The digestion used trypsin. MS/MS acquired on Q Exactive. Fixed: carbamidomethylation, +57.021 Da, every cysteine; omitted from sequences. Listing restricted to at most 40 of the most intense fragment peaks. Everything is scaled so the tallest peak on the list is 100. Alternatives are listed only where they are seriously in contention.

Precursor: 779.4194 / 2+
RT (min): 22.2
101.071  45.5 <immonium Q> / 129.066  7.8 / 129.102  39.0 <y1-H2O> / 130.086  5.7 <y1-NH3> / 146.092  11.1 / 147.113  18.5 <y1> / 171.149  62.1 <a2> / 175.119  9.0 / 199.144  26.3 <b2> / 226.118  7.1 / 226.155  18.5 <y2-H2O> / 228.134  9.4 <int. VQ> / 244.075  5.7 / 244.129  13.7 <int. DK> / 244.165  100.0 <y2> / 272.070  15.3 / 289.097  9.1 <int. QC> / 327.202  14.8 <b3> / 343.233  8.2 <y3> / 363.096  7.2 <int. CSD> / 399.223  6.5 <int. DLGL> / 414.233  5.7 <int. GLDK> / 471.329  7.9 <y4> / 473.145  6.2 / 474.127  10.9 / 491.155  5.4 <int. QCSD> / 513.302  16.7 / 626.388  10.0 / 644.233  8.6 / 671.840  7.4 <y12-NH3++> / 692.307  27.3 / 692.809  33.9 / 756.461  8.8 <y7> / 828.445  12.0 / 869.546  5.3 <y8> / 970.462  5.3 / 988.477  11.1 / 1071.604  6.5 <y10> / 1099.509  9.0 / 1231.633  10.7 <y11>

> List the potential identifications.
VVQCSDLGLDKVPK [99%]

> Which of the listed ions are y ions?
y1, y2, y3, y4, y7, y8, y10 and y11.

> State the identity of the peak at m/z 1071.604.
m/z 1071.604 is assigned as y10, that is, the last 10 residues (SDLGLDKVPK), charge 1+.